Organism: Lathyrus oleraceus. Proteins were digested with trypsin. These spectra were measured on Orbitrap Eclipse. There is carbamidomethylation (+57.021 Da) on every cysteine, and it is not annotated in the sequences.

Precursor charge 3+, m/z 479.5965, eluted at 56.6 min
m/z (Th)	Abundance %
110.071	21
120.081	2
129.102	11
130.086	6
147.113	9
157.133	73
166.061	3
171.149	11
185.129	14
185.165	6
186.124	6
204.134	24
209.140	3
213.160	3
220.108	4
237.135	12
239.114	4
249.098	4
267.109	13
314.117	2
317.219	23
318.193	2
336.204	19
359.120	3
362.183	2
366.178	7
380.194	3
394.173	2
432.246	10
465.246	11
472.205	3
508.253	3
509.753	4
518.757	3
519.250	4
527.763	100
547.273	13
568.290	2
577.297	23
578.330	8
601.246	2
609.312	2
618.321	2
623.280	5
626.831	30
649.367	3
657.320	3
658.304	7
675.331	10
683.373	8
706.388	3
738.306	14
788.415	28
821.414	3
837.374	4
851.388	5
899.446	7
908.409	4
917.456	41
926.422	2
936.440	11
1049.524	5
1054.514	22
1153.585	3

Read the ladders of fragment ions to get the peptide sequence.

For the precursor at m/z 479.5965 in charge state 3+, the neutral mass is 1435.768 Da.

y series, C-terminal residue first, counted from water plus a proton (19.018):
y1 147.113: +128.095 = K
y2 204.134: +57.021 = G
y3 317.219: +113.085 = L/I
y4 432.246: +115.027 = D
y5 547.273: +115.027 = D
y6 675.331: +128.058 = Q
y7 788.415: +113.084 = L/I
y8 917.456: +129.041 = E
y9 1054.514: +137.058 = H
y10 1153.585: +99.071 = V
What remains between the final y ion and the whole peptide (MH+)? 283.19 = an open gap

The b ions, taken from the N-terminus, build up from a proton (1.007):
b2 185.129: +184.122 = possibly A + L/I
b(n) 649.367: +464.238 = an open gap

From b 185.129, y 1153.585 and the neutral mass: 99.07 = V

From these steps alone: <184.122>VVHELQDDLGK. L is written for L/I.

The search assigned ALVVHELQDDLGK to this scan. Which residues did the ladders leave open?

AL weighs 184.121, for the gap of 184.122.
Peptide mass: 1435.767 Da (calculated).

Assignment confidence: 0.99
Matched peaks: y1 (147.113), y2 (204.134), y3 (317.219), y4 (432.246), y5 (547.273), y6 (675.331), y7 (788.415), y8 (917.456), y9 (1054.514), y9^2+ (527.763), y10 (1153.585), y10^2+ (577.297), y11^2+ (626.831), y12^2+ (683.373), b2 (185.129), b6 (649.367), y1-H2O (129.102), y1-NH3 (130.086), y2-H2O (186.124), y6-H2O (657.320), y6-NH3 (658.304), y8-H2O (899.446), y9-H2O^2+ (518.757), y9-NH3^2+ (519.250), y10-H2O^2+ (568.290), y11-NH3^2+ (618.321), a2 (157.133), int. LV-CO (185.165), int. VH-CO (209.140), int. LV (213.160), int. VH (237.135), int. HE-CO (239.114), int. HE-H2O (249.098), int. HE (267.109), int. VVH (336.204), int. QDD (359.120), int. HEL-H2O (362.183), int. VHE (366.178), int. HEL (380.194), int. VVHE (465.246), int. LQDD (472.205), int. HELQ (508.253), H immonium (110.071)